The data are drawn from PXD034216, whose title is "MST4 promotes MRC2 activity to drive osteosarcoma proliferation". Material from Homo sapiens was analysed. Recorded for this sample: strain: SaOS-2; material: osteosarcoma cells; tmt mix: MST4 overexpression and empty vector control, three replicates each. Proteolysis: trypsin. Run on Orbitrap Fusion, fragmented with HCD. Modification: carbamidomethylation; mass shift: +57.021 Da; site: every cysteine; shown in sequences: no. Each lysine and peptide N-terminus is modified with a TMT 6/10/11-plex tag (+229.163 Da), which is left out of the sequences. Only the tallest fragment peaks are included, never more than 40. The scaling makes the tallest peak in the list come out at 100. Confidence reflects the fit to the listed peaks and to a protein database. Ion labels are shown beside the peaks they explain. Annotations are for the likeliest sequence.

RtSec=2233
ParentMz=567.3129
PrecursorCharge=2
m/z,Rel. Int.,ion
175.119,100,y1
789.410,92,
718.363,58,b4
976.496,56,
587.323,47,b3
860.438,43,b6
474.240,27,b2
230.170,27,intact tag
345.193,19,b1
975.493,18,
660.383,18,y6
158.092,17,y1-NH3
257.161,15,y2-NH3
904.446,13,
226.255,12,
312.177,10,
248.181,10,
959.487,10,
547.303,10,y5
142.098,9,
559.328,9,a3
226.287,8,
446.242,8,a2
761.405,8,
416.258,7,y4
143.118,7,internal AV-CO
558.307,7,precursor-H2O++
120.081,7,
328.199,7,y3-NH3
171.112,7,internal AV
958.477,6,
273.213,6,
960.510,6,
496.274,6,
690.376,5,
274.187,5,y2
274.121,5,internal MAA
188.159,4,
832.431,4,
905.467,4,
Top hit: DELMAAVR
Assignment confidence: 0.99
Alternative assignments: none in contention
Elemental formula: C45[13C]4H85N12[15N]O15S | Explained intensity: 60% | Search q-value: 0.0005 | From protein: 26S proteasome non-ATPase regulatory subunit 6 (PSMD6, Q15008) | Organism: Homo sapiens | Precursor neutral mass: 1132.611 Da | Residues the ladder does not order: none